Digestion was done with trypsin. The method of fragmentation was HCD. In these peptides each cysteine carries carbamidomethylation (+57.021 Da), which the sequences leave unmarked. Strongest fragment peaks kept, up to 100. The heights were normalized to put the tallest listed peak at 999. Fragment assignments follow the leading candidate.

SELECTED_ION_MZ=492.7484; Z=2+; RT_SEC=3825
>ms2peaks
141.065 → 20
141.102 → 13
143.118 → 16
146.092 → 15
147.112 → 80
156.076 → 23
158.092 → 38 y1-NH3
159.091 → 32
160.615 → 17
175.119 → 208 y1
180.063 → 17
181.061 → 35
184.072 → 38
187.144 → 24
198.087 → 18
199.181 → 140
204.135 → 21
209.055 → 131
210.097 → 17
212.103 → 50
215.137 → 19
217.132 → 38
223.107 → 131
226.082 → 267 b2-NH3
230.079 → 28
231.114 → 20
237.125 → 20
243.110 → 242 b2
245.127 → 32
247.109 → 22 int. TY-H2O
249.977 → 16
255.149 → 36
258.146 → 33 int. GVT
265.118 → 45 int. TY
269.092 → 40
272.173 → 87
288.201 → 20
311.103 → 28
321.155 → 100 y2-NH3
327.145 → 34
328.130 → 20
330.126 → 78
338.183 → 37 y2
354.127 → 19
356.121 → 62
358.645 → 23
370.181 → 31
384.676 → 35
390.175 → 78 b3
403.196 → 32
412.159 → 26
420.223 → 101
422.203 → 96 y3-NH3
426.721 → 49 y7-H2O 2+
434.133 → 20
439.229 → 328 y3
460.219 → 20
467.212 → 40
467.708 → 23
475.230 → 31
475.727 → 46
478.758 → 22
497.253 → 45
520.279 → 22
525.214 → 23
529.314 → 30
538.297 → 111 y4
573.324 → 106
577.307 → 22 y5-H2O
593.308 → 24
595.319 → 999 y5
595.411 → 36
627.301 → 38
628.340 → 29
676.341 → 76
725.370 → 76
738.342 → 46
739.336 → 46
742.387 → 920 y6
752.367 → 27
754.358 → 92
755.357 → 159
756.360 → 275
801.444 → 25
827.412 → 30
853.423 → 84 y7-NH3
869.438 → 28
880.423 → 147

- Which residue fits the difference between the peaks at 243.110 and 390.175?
  The step is 147.065; phenylalanine (F) has residue mass 147.068 and matches it.

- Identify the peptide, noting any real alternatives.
  NQFGVTYR
Assignment confidence: 99%

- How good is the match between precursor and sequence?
  Calculation gives m/z 492.7485, hence an error of -0.2 ppm.

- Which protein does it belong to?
  Outer membrane protein beta-barrel domain-containing protein (B9G79_13160, A0A1Z3NAE6, Bdellovibrio bacteriovorus), residues 85 to 92.

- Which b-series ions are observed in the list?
  b2 and b3.